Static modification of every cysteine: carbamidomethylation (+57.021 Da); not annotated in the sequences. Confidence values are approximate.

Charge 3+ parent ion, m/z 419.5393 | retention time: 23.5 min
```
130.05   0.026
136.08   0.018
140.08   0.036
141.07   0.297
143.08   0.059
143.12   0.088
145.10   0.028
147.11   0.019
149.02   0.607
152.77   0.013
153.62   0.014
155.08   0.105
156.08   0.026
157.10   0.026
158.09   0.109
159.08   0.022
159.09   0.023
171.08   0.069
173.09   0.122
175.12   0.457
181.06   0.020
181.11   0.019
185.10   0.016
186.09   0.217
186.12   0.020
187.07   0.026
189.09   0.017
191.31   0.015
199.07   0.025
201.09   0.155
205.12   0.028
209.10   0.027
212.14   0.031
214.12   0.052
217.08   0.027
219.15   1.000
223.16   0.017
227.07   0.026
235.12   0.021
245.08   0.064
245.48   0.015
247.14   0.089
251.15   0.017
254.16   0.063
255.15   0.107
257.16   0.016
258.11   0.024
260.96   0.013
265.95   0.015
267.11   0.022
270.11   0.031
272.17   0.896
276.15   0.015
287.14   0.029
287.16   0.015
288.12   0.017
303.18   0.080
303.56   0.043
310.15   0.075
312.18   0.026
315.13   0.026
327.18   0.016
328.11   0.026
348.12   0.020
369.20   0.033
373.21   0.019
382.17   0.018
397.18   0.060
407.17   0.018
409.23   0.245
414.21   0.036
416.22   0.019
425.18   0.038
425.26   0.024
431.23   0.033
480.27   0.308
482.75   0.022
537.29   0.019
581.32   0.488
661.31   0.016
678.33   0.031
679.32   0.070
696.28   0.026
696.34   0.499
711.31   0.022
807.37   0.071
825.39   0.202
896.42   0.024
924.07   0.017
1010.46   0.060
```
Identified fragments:
m/z 145.10: internal TA-CO
m/z 155.08: internal TA-H2O
m/z 157.10: internal VG
m/z 158.09: y1-NH3
m/z 173.09: internal TA
m/z 175.12: y1
m/z 181.11: internal AH-CO
m/z 186.09: internal GGA
m/z 189.09: internal N[+0.9840]T-CO
m/z 199.07: internal N[+0.9840]T-H2O
m/z 201.09: internal AE
m/z 205.12: y3++
m/z 209.10: internal AH
m/z 214.12: internal VGG
m/z 217.08: internal N[+0.9840]T
m/z 219.15: a2
m/z 227.07: internal EN[+0.9840]-H2O
m/z 235.12: internal HP
m/z 245.08: internal EN[+0.9840]
m/z 247.14: b2
m/z 254.16: y2-H2O
m/z 255.15: y2-NH3
m/z 258.11: internal GAE
m/z 270.11: internal N[+0.9840]TA-H2O
m/z 272.17: y2
m/z 288.12: internal N[+0.9840]TA
m/z 310.15: internal TAH
m/z 315.13: internal GGAE
m/z 409.23: y3
m/z 414.21: b5-H2O
m/z 425.18: internal N[+0.9840]TAH
m/z 480.27: y4
m/z 581.32: y5
m/z 678.33: y6-H2O
m/z 679.32: y6-NH3
m/z 696.34: y6
m/z 807.37: y7-H2O
m/z 825.39: y7
m/z 896.42: y8
Interpretation: FVGGAEN[+0.9840]TAHPR (very high)
Chemical formula: C54H81N17O18
Precursor mass error: +1.2 ppm
Bond coverage: 9 of 11
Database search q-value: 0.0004
Measured neutral mass: 1255.596 Da
Order not shown by the fragments: F1-V2

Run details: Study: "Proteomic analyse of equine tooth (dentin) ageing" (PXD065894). The sample was sourced from Equus caballus. Experimental condition: material: dentin. The digest was prepared with trypsin. MS instrument: Q Exactive HF.